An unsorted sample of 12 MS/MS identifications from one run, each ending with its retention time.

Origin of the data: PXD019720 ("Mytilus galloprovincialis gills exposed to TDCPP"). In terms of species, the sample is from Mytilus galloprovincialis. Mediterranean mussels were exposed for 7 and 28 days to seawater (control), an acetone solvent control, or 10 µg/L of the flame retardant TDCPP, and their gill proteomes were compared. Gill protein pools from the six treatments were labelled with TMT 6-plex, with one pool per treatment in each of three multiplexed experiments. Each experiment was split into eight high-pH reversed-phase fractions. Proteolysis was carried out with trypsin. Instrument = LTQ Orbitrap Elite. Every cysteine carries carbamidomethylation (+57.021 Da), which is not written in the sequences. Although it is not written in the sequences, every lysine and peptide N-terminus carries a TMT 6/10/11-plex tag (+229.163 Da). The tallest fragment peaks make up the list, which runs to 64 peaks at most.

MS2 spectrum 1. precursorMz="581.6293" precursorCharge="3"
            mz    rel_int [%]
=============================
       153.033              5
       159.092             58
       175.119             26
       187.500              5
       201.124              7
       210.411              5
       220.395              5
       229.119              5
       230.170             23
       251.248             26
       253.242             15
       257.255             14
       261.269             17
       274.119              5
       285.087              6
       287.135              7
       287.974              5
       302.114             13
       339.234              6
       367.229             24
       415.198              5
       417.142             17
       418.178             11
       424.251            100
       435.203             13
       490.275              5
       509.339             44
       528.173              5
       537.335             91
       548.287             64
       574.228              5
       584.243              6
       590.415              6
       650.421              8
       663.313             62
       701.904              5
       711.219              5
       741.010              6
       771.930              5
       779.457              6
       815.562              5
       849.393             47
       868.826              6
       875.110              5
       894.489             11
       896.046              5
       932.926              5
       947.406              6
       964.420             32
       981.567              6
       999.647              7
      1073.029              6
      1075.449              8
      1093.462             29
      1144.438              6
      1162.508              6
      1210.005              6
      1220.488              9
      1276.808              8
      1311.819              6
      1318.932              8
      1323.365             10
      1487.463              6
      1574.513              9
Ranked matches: {"HGIIEDWDLMER": "99%"}
What each peak is: b2 at 424.251, b3 at 537.335, y4 at 548.287, y5 at 663.313, imm(W) at 159.092, y6 at 849.393, a3 at 509.339, y7 at 964.420, y8 at 1093.462, y1 at 175.119, b1 at 367.229, tag ion at 230.170, internal-DWD at 417.142, y3 at 435.203, internal-DW at 302.114, b6 at 894.489, y3-NH3 at 418.178, y8-H2O at 1075.449, b4 at 650.421, internal-DL-CO at 201.124, y2-NH3 at 287.135, b5 at 779.457, a1 at 339.234, internal-DL at 229.119, internal-DW-CO at 274.119, internal-WDL at 415.198
RT (min): 141.1

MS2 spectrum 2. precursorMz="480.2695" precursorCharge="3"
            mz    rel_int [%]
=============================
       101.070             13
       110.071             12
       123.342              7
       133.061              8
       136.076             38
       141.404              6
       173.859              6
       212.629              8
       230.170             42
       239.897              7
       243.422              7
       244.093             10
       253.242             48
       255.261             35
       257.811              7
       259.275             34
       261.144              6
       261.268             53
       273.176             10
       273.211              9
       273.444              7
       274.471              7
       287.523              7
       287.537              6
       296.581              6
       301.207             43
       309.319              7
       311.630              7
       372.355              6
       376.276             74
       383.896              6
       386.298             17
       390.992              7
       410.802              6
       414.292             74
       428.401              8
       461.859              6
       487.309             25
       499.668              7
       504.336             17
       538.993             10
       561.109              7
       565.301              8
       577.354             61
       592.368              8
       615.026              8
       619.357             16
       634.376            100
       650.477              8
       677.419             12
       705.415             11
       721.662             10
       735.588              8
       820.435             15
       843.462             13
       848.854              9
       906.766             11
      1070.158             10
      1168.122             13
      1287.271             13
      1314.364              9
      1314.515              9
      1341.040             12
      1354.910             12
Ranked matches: {"AIYGADDQK": "99%"}
What each peak is: b4 at 634.376, y1 at 376.276, b2 at 414.292, b3 at 577.354, b1 at 301.207, tag ion at 230.170, imm(Y) at 136.076, y2-NH3 at 487.309, a2 at 386.298, y2 at 504.336, y3 at 619.357, b6 at 820.435, imm(Q) at 101.070, a5 at 677.419, b5 at 705.415, internal-DQ at 244.093, a1 at 273.211
RT (min): 81.1

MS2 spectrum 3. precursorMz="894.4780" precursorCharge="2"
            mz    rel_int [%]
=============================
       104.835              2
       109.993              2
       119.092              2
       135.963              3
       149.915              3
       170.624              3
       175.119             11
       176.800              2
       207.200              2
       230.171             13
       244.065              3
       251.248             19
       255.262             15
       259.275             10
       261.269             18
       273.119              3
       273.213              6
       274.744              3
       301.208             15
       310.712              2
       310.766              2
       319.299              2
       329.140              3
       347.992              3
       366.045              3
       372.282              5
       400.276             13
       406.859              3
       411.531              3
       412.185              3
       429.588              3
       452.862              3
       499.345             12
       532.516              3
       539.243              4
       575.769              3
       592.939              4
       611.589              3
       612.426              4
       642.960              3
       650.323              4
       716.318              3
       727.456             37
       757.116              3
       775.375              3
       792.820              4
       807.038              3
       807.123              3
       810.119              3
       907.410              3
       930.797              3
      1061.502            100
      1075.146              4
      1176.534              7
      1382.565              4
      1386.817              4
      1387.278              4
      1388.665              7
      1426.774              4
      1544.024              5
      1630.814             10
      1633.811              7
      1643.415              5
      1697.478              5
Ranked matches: {"AVVLDPANEFNVDR": "99%"}
What each peak is: y9 at 1061.502, b5 at 727.456, b1 at 301.208, tag ion at 230.171, b2 at 400.276, b3 at 499.345, y1 at 175.119, y10 at 1176.534, a1 at 273.213, a2 at 372.282, y5 at 650.323, b4 at 612.426, internal-PANE at 412.185, y2-NH3 at 273.119
RT (min): 147.6

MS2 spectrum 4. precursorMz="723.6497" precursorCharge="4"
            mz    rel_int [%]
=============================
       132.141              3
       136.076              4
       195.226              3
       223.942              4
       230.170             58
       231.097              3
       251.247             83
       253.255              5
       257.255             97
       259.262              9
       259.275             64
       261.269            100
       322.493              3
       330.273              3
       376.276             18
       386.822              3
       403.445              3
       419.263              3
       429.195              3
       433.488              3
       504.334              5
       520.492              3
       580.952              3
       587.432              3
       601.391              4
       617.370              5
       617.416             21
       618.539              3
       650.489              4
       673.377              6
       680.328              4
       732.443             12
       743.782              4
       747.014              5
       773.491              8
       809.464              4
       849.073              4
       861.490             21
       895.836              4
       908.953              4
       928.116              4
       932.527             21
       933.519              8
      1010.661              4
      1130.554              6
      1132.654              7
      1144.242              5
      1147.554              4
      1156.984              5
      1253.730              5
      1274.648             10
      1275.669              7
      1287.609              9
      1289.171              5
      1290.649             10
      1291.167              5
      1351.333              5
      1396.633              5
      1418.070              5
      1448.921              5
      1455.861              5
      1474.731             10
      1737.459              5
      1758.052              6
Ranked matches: {"KADGGEEEAEQKAEDLQK": "99%"}
What each peak is: tag ion at 230.170, y3 at 617.416, y5 at 861.490, y6 at 932.527, y1 at 376.276, y4 at 732.443, b8 at 1274.648, b10 at 1474.731, b3 at 773.491, y2 at 504.334, y10^2 at 809.464, b1 at 587.432
RT (min): 101.1

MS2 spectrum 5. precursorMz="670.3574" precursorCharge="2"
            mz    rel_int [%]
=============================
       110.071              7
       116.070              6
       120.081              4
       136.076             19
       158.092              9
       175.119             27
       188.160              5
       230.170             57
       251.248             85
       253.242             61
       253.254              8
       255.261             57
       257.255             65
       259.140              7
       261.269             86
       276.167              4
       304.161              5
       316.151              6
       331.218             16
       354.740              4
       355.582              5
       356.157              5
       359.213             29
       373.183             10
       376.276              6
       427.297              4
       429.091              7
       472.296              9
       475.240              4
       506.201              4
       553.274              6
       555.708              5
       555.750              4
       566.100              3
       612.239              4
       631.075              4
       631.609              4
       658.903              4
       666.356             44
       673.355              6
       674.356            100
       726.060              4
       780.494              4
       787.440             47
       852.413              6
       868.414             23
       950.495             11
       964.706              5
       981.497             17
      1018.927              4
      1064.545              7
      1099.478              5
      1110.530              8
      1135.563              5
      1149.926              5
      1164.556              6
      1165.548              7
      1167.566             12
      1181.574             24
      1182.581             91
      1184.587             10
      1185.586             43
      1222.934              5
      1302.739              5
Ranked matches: {"EISDIYNTR": "99%"}
What each peak is: b4 at 674.356, tag ion at 230.170, b5 at 787.440, y5 at 666.356, b1 at 359.213, y1 at 175.119, y7 at 868.414, imm(Y) at 136.076, y8 at 981.497, a1 at 331.218, b6 at 950.495, y3-NH3 at 373.183, y1-NH3 at 158.092, b2 at 472.296, b7 at 1064.545, y2-NH3 at 259.140, internal-ISD at 316.151, y4 at 553.274, y2 at 276.167
RT (min): 100.1

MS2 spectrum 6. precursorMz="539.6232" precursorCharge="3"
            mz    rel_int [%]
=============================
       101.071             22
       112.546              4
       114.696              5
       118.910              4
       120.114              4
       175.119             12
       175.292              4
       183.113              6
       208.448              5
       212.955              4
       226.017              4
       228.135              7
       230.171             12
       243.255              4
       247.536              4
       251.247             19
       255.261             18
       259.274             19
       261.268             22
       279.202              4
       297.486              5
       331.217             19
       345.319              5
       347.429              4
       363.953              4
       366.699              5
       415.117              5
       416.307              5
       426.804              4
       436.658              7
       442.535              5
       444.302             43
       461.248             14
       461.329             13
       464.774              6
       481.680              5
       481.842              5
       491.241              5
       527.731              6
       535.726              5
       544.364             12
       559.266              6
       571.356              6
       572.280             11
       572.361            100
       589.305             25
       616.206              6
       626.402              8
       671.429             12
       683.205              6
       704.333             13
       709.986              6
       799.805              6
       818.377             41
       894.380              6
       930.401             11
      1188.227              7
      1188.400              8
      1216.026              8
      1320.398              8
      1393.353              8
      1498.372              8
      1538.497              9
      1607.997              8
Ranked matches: {"TLQVQNDQASQR": "99%"}
What each peak is: b3 at 572.361, b2 at 444.302, y7 at 818.377, y5 at 589.305, imm(Q) at 101.071, b1 at 331.217, y4 at 461.248, y6 at 704.333, tag ion at 230.171, b4 at 671.429, a3 at 544.364, y1 at 175.119, y5-NH3 at 572.280, internal-QV at 228.135, a2 at 416.307
RT (min): 56.5

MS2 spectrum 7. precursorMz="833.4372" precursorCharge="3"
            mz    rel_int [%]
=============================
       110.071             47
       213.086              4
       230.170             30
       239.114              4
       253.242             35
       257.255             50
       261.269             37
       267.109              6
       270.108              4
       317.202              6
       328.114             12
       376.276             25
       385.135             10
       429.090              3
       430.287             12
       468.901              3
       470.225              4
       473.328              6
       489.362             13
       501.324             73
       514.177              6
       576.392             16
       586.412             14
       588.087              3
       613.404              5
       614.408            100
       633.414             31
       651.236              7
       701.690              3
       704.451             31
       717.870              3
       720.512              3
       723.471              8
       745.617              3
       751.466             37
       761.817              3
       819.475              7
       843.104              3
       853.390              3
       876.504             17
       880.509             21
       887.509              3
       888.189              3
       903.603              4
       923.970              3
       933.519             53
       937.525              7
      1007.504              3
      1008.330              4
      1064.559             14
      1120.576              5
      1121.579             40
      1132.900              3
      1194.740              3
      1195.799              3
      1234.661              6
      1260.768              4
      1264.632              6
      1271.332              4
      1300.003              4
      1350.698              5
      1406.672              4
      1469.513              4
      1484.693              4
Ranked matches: {"SIAIHEGPDDLGMGGDAGSLK": "99%"}
What each peak is: b4 at 614.408, b3 at 501.324, y8 at 933.519, imm(H) at 110.071, y10 at 1121.579, b5 at 751.466, y4 at 633.414, y5 at 704.451, tag ion at 230.170, y1 at 376.276, b6 at 880.509, y7 at 876.504, y3 at 576.392, a4 at 586.412, y9 at 1064.559, y2 at 489.362, b2 at 430.287, internal-PDD at 328.114, internal-GPDD at 385.135, a5 at 723.471, b7 at 937.525, y6 at 819.475, y11 at 1234.661, b10 at 1264.632, internal-HE at 267.109, b1 at 317.202, a3 at 473.328, internal-PD at 213.086, internal-GPD at 270.108, internal-HE-CO at 239.114, b12^2 at 717.870
RT (min): 130.6

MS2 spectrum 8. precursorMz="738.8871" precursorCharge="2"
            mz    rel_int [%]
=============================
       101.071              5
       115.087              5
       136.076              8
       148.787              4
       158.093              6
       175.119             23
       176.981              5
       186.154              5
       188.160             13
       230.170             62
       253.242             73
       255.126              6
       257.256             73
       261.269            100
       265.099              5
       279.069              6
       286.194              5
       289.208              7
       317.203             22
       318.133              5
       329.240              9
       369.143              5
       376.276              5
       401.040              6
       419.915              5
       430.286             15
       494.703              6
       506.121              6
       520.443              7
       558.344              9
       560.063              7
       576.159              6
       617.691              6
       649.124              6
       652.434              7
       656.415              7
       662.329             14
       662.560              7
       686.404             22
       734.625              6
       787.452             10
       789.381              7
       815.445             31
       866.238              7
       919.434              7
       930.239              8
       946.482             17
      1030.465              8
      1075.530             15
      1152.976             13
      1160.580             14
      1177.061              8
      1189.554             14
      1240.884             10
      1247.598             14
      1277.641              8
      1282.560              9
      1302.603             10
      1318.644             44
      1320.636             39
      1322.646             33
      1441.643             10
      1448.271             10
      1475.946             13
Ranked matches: {"SLQQEMENLR": "99%"}
What each peak is: tag ion at 230.170, b5 at 815.445, y1 at 175.119, b4 at 686.404, b1 at 317.203, b6 at 946.482, b2 at 430.286, b7 at 1075.530, y9 at 1160.580, y5 at 662.329, a5 at 787.452, b3 at 558.344, y8-NH3 at 1030.465, y7 at 919.434, a1 at 289.208, y1-NH3 at 158.093, imm(Q) at 101.071
RT (min): 116.1

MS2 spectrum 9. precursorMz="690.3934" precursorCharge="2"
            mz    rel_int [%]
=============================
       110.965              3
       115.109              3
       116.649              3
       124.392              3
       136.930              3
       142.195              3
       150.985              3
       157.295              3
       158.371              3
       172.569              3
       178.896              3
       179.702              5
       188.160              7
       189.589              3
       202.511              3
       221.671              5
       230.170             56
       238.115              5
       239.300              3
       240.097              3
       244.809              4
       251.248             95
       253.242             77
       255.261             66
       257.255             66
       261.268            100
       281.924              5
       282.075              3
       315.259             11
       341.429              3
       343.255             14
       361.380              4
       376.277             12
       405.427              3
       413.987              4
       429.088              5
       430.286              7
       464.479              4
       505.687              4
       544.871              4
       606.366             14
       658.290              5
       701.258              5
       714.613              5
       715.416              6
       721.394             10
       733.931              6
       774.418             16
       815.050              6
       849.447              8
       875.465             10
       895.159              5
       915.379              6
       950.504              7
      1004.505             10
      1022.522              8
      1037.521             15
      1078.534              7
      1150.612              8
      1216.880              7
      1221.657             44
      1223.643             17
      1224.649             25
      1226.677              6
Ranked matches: {"LSTQDTEK": "99%"}
What each peak is: tag ion at 230.170, b5 at 774.418, y7 at 1037.521, y3 at 606.366, b1 at 343.255, y1 at 376.277, a1 at 315.259, b7 at 1004.505, b6 at 875.465, y4 at 721.394, y5 at 849.447, b2 at 430.286, y6 at 950.504
RT (min): 68.2

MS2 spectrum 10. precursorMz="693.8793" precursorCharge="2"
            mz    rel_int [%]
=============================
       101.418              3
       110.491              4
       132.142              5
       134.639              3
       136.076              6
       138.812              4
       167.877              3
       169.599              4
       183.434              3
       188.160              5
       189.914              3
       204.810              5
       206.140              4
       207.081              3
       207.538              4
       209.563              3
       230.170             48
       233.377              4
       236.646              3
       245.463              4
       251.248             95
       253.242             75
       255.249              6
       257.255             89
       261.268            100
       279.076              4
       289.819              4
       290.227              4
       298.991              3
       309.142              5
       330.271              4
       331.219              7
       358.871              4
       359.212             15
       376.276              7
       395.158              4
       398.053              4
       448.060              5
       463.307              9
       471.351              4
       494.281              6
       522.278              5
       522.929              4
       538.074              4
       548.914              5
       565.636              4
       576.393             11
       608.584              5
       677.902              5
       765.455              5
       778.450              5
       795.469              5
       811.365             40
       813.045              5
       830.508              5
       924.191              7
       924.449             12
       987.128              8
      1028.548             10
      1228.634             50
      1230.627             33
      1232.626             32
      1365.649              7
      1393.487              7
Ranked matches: {"EYSSDLSK": "98%"}
What each peak is: tag ion at 230.170, b5 at 811.365, b1 at 359.212, b6 at 924.449, y3 at 576.393, y7 at 1028.548, y2 at 463.307, y1 at 376.276, a1 at 331.219, imm(Y) at 136.076, a2 at 494.281, b2 at 522.278, y5 at 778.450
RT (min): 81.5

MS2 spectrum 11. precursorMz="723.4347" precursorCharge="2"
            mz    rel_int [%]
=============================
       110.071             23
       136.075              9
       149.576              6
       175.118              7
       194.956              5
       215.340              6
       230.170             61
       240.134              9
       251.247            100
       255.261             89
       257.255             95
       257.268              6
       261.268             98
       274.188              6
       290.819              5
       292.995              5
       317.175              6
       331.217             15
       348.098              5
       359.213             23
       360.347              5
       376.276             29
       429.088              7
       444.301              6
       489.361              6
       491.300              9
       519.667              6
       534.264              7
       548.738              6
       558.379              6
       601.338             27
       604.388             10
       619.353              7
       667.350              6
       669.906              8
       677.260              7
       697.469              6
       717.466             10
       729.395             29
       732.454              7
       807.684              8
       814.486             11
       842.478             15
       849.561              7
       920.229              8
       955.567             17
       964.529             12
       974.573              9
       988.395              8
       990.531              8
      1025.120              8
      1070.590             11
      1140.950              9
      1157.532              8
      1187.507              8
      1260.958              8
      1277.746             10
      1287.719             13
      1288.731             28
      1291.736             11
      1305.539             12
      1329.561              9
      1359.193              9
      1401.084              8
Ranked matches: {"EIEQLIDK": "99%"}
What each peak is: tag ion at 230.170, y1 at 376.276, b4 at 729.395, b3 at 601.338, b1 at 359.213, b6 at 955.567, a1 at 331.217, b5 at 842.478, b7 at 1070.590, a5 at 814.486, y3 at 604.388, y4 at 717.466, y6 at 974.573, y2 at 491.300, a2 at 444.301
RT (min): 137.4

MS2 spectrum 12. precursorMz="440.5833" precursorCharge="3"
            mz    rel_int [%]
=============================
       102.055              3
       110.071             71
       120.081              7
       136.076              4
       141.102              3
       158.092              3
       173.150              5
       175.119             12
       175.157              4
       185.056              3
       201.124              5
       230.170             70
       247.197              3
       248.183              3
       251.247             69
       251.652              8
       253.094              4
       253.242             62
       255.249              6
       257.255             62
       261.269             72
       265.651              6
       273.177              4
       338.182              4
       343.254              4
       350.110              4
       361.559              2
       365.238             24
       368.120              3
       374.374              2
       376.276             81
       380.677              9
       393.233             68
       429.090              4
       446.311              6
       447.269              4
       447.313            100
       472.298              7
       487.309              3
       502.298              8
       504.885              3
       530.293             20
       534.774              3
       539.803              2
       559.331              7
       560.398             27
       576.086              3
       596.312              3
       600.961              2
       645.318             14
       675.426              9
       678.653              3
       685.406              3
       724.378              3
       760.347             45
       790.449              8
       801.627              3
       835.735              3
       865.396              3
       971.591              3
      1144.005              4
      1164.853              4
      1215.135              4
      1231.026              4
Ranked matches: {"YHDDLAK": "99%"}
What each peak is: y2 at 447.313, y1 at 376.276, imm(H) at 110.071, tag ion at 230.170, b1 at 393.233, b4 at 760.347, y3 at 560.398, a1 at 365.238, b2 at 530.293, b3 at 645.318, b4^2 at 380.677, y4 at 675.426, y5 at 790.449, a2 at 502.298, b2^2 at 265.651, imm(Y) at 136.076, internal-HD at 253.094, internal-HDD at 368.120
RT (min): 60.4